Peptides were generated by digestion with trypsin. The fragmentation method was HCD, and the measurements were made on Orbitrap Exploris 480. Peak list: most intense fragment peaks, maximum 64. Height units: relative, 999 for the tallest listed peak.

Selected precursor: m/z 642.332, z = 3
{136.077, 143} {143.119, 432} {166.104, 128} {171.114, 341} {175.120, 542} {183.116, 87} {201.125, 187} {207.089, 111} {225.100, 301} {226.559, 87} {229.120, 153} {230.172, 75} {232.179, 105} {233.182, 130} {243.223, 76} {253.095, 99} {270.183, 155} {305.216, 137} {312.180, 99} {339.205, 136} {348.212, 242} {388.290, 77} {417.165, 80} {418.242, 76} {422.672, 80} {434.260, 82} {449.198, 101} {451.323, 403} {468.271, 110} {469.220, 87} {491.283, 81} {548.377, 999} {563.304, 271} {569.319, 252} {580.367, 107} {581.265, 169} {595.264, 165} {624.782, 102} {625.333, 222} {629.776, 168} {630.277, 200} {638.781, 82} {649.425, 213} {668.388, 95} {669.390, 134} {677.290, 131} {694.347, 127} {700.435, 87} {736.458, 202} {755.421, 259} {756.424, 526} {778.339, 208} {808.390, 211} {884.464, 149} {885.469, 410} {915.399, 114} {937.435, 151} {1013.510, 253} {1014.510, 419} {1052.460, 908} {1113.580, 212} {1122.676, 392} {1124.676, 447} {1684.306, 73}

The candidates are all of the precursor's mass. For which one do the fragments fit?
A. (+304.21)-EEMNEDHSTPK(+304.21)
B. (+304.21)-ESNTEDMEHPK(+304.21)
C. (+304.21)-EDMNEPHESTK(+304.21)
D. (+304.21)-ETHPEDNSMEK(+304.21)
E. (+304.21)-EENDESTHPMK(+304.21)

A
b and y ions that find a matching peak: 12 for A, 3 for B, 2 for C, 3 for D and 3 for E.

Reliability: very likely, 90%
Matched peaks: 451.323 (y1); 548.377 (y2); 649.425 (y3); 736.458 (y4); 434.260 (b1); 563.304 (b2); 694.347 (b3); 808.390 (b4); 937.435 (b5); 1052.460 (b6); 595.264 (b7++); 638.781 (b8++); 629.776 (b8-H2O++); 305.216 (intact tag); 630.277 (b8-H2O++ iso1)